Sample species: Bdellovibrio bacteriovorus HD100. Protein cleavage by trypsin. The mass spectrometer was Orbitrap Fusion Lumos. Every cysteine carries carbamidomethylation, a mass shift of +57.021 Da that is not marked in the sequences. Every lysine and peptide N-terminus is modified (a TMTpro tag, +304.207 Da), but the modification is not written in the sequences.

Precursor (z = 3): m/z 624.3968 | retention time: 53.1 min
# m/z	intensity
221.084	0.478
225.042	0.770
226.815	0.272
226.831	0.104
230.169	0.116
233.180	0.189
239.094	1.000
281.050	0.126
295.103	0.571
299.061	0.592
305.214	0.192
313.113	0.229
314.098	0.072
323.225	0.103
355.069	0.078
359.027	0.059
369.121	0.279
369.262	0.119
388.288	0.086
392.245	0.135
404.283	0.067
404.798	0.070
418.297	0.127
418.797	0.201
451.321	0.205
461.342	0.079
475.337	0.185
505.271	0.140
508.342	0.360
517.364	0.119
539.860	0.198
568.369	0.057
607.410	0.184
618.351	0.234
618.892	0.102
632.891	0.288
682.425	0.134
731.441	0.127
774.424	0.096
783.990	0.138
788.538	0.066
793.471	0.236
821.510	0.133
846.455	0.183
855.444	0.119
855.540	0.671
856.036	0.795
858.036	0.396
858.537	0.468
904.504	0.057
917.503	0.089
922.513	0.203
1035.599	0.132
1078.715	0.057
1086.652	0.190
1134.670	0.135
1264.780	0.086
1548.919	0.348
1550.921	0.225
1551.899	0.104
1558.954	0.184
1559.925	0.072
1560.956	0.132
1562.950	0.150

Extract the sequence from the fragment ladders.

Precursor at m/z 624.3968 and 3+, hence neutral mass 1870.169 Da.

For the y series, read from the C-terminus and start from water plus a proton (19.018):
y1 451.321: +432.303 = K(+304.21)
y2 508.342: +57.021 = G
y3 607.410: +99.068 = V
y? 793.471: +186.061 = possibly W, or A + D, or E + G
y? 922.513: +129.042 = E
y? 1035.599: +113.086 = L/I
y? 1134.670: +99.071 = V
Mass difference, last y ion to MH+: 736.51 = K(+304.21) with the terminal +304.21

b series, N-terminal end first, starting from the mass of a proton (1.007):
b? 1078.715: +1077.708 = a gap (residues unknown)
b? 1264.780: +186.065 = possibly W, or A + D, or E + G
From the last b ion to the whole peptide (MH+ - H2O): 588.39 = possibly K(+304.21) + R

Partial sequence: KVLE[186.065]VGK. I and L are not distinguished.

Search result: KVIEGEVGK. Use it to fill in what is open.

- GE: calculated 186.064, observed 186.065
Whole peptide: calculated 1870.171 Da, measured 1870.169.

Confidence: 99%
Fragment annotation: 451.321 y1, 508.342 y2, 607.410 y3, 793.471 y5, 922.513 y6, 1035.599 y7, 1134.670 y8, 369.262 b1(2+), 418.797 b2(2+), 475.337 b3(2+), 1078.715 b4, 539.860 b4(2+), 568.369 b5(2+), 1264.780 b6, 632.891 b6(2+), 682.425 b7(2+), 904.504 y6-18, 305.214 cleaved tag